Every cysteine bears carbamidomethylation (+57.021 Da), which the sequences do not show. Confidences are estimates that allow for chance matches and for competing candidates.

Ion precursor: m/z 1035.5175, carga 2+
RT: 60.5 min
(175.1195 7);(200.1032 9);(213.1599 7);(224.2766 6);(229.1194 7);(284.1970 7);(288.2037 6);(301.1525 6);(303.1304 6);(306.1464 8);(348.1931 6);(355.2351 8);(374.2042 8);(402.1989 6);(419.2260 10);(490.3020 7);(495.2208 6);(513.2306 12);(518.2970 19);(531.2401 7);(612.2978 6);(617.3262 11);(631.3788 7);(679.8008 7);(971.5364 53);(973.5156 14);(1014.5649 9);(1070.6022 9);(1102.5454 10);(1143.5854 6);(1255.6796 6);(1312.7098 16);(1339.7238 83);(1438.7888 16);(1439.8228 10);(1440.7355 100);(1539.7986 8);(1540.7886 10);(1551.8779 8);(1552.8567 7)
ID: TSGGVEVPQIEAAVDEELAR [fairly confident, 90%]
Elemental formula: C87H144N24O34 | Calculated mass: 2069.0277 Da | Mass error: -3.5 ppm | Intensity explained: 34% | Source protein: Insulinase family protein (OGH68_27895, A0ABY6ID21) | Location: 327-346 | Species: Streptomyces peucetius | Stretches of unproven order: T1-G4, P8-I10, E11-D15, E16-A19
Labelled peaks: 175.1195 -> y1; 301.1525 -> internal SGGV; 303.1304 -> b4; 374.2042 -> a5; 402.1989 -> b5; 513.2306 -> b6-H2O; 531.2401 -> b6; 612.2978 -> b7-H2O; 617.3262 -> y5; 1102.5454 -> y10; 1440.7355 -> y13; 1539.7986 -> y14
Likely co-fragmented peptide: VLAAYIVPVEGTAPTVAELR (2+), giving 213.1599 -> b2; 284.1970 -> b3; 288.2037 -> y2; 355.2351 -> b4; 518.2970 -> b5; 631.3788 -> b6; 1014.5649 -> y10; 1339.7238 -> y13; 1438.7888 -> y14; 1551.8779 -> y15

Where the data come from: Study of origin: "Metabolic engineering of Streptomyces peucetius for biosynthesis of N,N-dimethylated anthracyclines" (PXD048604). The sample analysed here came from Streptomyces peucetius subsp. caesius. The enzyme used for digestion was trypsin. Acquisition details: instrument Q Exactive HF, fragmentation HCD.